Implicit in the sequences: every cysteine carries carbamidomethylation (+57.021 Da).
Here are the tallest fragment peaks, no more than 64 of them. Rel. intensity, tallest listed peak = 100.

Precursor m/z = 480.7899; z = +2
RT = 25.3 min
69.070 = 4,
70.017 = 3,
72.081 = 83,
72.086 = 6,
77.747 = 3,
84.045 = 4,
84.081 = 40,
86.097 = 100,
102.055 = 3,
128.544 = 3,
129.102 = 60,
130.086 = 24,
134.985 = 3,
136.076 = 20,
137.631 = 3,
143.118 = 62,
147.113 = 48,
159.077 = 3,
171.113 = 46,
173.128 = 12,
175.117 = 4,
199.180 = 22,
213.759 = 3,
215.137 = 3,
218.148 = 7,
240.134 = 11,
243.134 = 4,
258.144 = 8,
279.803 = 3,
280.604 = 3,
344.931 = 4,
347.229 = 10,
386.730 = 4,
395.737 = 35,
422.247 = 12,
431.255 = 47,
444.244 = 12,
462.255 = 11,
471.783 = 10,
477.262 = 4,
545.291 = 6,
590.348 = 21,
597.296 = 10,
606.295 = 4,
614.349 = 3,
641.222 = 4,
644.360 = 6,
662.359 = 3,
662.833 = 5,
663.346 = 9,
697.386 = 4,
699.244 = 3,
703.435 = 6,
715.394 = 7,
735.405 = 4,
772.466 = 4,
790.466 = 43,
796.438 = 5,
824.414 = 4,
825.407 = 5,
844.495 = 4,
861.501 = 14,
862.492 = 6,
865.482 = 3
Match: VASLKDTVK (confidence 0.99)
Monoisotopic mass: 959.5651 Da; Share of listed intensity explained: 78%; Cleavages seen: 8 of 8; Measured neutral mass: 959.565 Da; Order not fixed by the main ion series: none
Peak assignments:
69.070 = 4 "?",
70.017 = 3 "?",
72.081 = 83 "imm. V",
72.086 = 6 "?",
77.747 = 3 "?",
84.045 = 4 "?",
84.081 = 40 "imm. K-NH3",
86.097 = 100 "imm. L/I",
102.055 = 3 "?",
128.544 = 3 "?",
129.102 = 60 "y_1-H2O",
130.086 = 24 "y_1-NH3",
134.985 = 3 "?",
136.076 = 20 "?",
137.631 = 3 "?",
143.118 = 62 "a_2",
147.113 = 48 "y_1",
159.077 = 3 "internal AS",
171.113 = 46 "b_2",
173.128 = 12 "?",
175.117 = 4 "?",
199.180 = 22 "?",
213.759 = 3 "?",
215.137 = 3 "?",
218.148 = 7 "?",
240.134 = 11 "b_3-H2O",
243.134 = 4 "?",
258.144 = 8 "b_3",
279.803 = 3 "?",
280.604 = 3 "?",
344.931 = 4 "?",
347.229 = 10 "y_3",
386.730 = 4 "y_7-H2O++",
395.737 = 35 "y_7++",
422.247 = 12 "y_8-H2O++",
431.255 = 47 "y_8++",
444.244 = 12 "y_4-H2O",
462.255 = 11 "y_4",
471.783 = 10 "precursor-H2O++",
477.262 = 4 "?",
545.291 = 6 "?",
590.348 = 21 "y_5",
597.296 = 10 "?",
606.295 = 4 "?",
614.349 = 3 "b_6",
641.222 = 4 "?",
644.360 = 6 "?",
662.359 = 3 "?",
662.833 = 5 "?",
663.346 = 9 "?",
697.386 = 4 "b_7-H2O",
699.244 = 3 "?",
703.435 = 6 "y_6",
715.394 = 7 "b_7",
735.405 = 4 "?",
772.466 = 4 "?",
790.466 = 43 "y_7",
796.438 = 5 "?",
824.414 = 4 "?",
825.407 = 5 "?",
844.495 = 4 "?",
861.501 = 14 "y_8",
862.492 = 6 "?",
865.482 = 3 "?"

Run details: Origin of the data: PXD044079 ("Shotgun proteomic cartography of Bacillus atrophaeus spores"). Species: Bacillus atrophaeus ATCC 9372. The sample: strain: ATCC 9372; material: spores; extract: SDS-PAGE single band, trypsin digest. The peptides come from proteins digested with trypsin. Which instrument? Q Exactive HF.